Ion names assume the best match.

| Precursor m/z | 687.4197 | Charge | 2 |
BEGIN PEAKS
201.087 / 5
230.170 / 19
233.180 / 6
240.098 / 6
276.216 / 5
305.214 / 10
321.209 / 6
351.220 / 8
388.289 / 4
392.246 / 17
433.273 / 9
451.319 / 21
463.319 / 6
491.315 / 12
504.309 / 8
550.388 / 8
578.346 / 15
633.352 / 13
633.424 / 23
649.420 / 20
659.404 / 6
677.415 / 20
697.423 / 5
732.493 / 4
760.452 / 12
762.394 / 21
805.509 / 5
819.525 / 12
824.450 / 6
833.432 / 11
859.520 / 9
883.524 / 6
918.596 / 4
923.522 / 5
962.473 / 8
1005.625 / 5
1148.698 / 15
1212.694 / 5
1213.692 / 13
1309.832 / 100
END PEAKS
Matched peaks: y1 451.319, y2 550.388, y3 697.423, y5 883.524, b1 392.246, b2 491.315, b3 578.346, b4 677.415, b5 824.450, b6 923.522, y3-CH4SO 633.424, y4-CH4SO 732.493, y5-CH4SO 819.525, y6-CH4SO 918.596, b4-H2O 659.404, b5-CH4SO 760.452, b6-CH4SO 859.520, a2 463.319, a4 649.420, cleaved tag 305.214
Assignment: [TMTpro]-SVSVM[Oxidation]VK[TMTpro] (prob. 99%)
Modifications: a TMTpro tag on the N-terminus, oxidation on M5 and a TMTpro tag on K7
Molecular formula: C48[13C]14H110N10[15N]4O17S
Calculated monoisotopic mass: 1372.8245 Da
Backbone bonds with an ion: 6 of 6
Organism: Mus musculus
Neutral mass: 1372.825 Da
Order not fixed by the main ion series: none

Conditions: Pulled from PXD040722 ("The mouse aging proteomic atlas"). The biological source of the sample is Mus musculus. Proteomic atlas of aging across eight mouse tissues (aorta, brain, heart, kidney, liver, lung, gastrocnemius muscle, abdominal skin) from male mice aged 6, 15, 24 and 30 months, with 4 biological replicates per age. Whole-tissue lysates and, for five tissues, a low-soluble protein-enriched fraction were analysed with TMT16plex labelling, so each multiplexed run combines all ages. The sample: strain: C57BL/6J; genotype: wild type; mixed in run: ages 6, 15, 24 and 30 months. Digestion was done with trypsin. Acquisition instrument: Orbitrap Fusion Lumos.